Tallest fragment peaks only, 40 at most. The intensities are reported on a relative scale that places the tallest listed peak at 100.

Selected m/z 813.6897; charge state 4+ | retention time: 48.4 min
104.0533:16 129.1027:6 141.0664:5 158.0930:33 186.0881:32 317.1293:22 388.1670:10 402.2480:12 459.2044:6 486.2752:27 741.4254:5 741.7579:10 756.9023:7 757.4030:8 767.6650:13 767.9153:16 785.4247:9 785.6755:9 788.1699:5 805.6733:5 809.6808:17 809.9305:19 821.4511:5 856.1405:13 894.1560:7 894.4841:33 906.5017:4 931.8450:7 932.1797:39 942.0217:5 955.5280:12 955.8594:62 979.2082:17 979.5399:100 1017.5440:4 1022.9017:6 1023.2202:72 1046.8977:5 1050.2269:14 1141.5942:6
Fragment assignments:
Imm-M: 104.0533
a(2)+: 158.0930
b(2)+: 186.0881
b(3)+: 317.1293
b(4)+: 388.1670
y(4)+: 402.2480
b(5)+: 459.2044
y(10)++: 486.2752
y(22)+++: 741.4254
y(22)+++ isotope: 741.7579
y(15)++: 756.9023
y(15)++ isotope: 757.4030
y(26)+++: 894.1560
y(27)+++: 931.8450
y(28)+++: 955.5280
y(29)+++: 979.2082
Putative peptide: NAMAAIDEVDRLAAGLKQQLGDLGGRADGIGR, probable, 90%
Modifications: none
Calculated mass: 3250.6841 Da
Precursor error: +14.0 ppm
Cleavages seen: 9 of 31
Protein match: Methyl-accepting chemotaxis protein (DVU_0668, Q72EB0)
Location: 329-360

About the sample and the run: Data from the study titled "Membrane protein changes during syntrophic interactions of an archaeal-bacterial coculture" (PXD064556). The study's record names Nitratidesulfovibrio vulgaris str. Hildenborough and Methanococcus maripaludis S2. Experimental condition: material: whole cells; medium: CCMA medium, anaerobic, 37 °C; time: stationary phase. Enzyme: trypsin. Instrument and fragmentation method: Orbitrap Exploris 480, HCD.